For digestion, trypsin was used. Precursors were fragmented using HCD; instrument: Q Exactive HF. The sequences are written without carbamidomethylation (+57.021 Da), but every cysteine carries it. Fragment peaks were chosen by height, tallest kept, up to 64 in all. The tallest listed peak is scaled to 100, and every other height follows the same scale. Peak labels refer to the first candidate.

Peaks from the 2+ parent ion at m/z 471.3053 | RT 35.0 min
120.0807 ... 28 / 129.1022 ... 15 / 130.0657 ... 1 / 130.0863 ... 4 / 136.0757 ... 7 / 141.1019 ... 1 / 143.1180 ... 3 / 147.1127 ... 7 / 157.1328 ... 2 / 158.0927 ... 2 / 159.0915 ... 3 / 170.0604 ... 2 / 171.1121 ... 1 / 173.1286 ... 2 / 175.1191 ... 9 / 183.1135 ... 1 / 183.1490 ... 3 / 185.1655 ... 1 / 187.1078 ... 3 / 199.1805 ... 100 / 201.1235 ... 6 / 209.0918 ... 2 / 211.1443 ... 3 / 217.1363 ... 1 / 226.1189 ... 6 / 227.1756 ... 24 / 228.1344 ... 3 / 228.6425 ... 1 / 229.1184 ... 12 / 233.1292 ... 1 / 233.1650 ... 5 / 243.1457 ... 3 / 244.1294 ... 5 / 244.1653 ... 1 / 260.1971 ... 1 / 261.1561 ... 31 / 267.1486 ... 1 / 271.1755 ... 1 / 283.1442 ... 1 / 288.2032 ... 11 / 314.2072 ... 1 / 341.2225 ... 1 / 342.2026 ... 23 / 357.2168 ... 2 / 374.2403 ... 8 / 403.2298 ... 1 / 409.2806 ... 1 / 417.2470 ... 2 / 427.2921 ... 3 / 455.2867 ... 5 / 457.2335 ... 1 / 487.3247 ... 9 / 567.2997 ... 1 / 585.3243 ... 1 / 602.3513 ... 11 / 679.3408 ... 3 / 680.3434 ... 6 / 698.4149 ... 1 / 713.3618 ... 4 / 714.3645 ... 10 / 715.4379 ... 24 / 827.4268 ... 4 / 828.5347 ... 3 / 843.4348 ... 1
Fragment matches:
147.1127	y1
261.1561	y2
374.2403	y3
487.3247	y4
244.1653	y4^2
602.3513	y5
715.4379	y6
227.1756	b2
455.2867	b4
129.1022	y1-H2O
130.0863	y1-NH3
243.1457	y2-H2O
244.1294	y2-NH3
357.2168	y3-NH3
585.3243	y5-NH3
698.4149	y6-NH3
199.1805	a2
427.2921	a4
201.1235	int ID-CO
228.1344	int IN
229.1184	int ID
342.2026	int LID
Top hit: ILIDIINK
Match probability: 99%
Mods: none
Molecular formula: C44H80N10O12
Monoisotopic mass: 940.5957 Da
Matched intensity: 68%
Bonds covered: 6 of 7
Precursor neutral mass: 940.596 Da
Order not fixed by the main ion series: none